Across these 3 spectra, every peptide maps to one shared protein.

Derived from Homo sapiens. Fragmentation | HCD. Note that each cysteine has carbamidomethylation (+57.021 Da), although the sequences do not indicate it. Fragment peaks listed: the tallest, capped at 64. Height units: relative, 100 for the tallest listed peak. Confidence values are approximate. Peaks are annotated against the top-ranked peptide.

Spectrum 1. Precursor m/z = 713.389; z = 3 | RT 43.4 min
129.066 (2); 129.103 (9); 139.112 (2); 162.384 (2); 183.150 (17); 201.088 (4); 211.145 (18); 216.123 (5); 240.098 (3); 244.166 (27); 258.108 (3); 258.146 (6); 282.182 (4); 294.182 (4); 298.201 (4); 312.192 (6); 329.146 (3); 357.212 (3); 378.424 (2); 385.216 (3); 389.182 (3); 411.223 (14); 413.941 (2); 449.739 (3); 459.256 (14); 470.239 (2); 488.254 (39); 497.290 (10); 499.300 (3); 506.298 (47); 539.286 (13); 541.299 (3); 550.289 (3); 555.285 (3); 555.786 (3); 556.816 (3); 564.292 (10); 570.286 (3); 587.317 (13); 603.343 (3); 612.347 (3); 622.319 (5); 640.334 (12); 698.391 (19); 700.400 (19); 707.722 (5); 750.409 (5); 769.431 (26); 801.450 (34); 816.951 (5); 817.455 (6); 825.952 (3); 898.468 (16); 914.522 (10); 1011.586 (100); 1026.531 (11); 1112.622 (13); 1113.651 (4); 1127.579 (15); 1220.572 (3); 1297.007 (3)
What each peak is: y2 +PK = 244.166; y4 +SQ = 459.256; y5 +Q = 587.317; y6 +L = 700.400; y7 +T = 801.450; y8 +L = 914.522; y9 +P = 1011.586; y9++ = 506.298; y10 +T = 1112.622; y10++ = 556.816; y15++ = 825.952; b2 +KE = 258.146; b3 +M = 389.182; b4 +V = 488.254; b6 +PL = 698.391; b7 +A = 769.431; b7++ = 385.216; b8 +E = 898.468; b8++ = 449.739; b9 +Q = 1026.531; b10 +T = 1127.579; b10++ = 564.292; y1-H2O = 129.103; y5-NH3 = 570.286; y9-H2O++ = 497.290; y15-H2O++ = 816.951; y15-NH3++ = 817.455; b4-H2O = 470.239; b10-H2O++ = 555.285; b10-NH3++ = 555.786; precursor-NH3+++ = 707.722; PL-CO internal = 183.150; AE internal = 201.088; PL internal = 211.145; EQ-H2O internal = 240.098; EQ internal = 258.108; PLA internal = 282.182; TPL-H2O internal = 294.182; TPL internal = 312.192; AEQ internal = 329.146; PLAE internal = 411.223; PLAEQ internal = 539.286; PLAEQT internal = 640.334
Plausible peptides:
  KEMVPLAEQTPLTLQSQPK - almost certain

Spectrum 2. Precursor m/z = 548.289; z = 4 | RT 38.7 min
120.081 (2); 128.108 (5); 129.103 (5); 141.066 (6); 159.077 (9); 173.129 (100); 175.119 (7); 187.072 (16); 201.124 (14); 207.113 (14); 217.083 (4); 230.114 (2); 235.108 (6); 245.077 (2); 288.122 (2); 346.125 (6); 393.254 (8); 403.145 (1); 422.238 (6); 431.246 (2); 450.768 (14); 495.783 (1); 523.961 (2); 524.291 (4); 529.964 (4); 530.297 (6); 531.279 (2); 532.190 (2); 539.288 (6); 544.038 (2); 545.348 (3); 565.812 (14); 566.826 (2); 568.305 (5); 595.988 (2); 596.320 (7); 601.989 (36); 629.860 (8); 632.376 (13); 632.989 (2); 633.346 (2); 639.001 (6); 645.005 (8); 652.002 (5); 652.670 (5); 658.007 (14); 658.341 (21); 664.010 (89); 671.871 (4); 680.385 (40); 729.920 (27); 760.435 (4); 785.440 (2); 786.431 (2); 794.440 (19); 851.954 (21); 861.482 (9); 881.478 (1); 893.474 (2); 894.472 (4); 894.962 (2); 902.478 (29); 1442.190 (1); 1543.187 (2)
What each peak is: y1 +R = 175.119; y6++ = 393.254; y7++ +D = 450.768; y9++ +TE = 565.812; y10++ +K = 629.860; y11++ +T = 680.385; y12++ +V = 729.920; y13++ +E = 794.440; y13+++ = 529.964; y14++ +D = 851.954; y14+++ = 568.305; y15++ +T = 902.478; y15+++ = 601.989; y16+++ +E = 645.005; y17+++ +G = 664.010; b2 +SI = 201.124; y11-NH3++ = 671.871; y13-H2O++ = 785.440; y15-H2O++ = 893.474; a2 = 173.129; GE-CO internal = 159.077; GE internal = 187.072; TD internal = 217.083; DE internal = 245.077; GET internal = 288.122; ETD internal = 346.125; GETD internal = 403.145; y13+++ isotope = 530.297
Plausible peptides:
  SIGETDEVTKTEDRELVLR - almost certain

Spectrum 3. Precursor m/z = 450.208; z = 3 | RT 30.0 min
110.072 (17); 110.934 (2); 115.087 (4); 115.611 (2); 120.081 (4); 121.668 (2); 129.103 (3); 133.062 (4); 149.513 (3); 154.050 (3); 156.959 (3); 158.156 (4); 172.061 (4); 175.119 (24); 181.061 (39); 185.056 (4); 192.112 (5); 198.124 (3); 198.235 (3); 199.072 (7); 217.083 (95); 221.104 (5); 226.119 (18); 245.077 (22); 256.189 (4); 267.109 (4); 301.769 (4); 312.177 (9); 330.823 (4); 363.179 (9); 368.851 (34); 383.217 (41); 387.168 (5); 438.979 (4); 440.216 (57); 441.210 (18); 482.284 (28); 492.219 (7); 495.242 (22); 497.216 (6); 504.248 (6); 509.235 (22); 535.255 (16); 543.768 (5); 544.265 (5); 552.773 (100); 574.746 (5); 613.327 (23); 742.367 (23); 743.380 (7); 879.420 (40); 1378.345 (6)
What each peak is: y1 +R = 175.119; y2 +H = 312.177; y3 +A = 383.217; y3++ = 192.112; y4 +V = 482.284; y5 +M = 613.327; y6 +E = 742.367; y7 +H = 879.420; y7++ = 440.216; y8++ +Q = 504.248; y9++ +P = 552.773; y9+++ = 368.851; b2 +DE = 245.077; y6-NH3++ = 363.179; y8-H2O++ = 495.242; y9-H2O++ = 543.768; y9-NH3++ = 544.265; a2 = 217.083; PQ-CO internal = 198.124; PQ internal = 226.119; HE internal = 267.109; EPQH internal = 492.219; HEMV internal = 497.216; immonium H = 110.072
Plausible peptides:
  DEPQHEMVAHR - almost certain

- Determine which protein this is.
  Zinc finger and SCAN domain-containing protein 9 (ZSCAN9, O15535).

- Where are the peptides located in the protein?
  DEPQHEMVAHR (135-145), KEMVPLAEQTPLTLQSQPK (153-171), SIGETDEVTKTEDRELVLR (185-203).

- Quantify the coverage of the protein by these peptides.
  12% coverage, from 49 of 394 residues.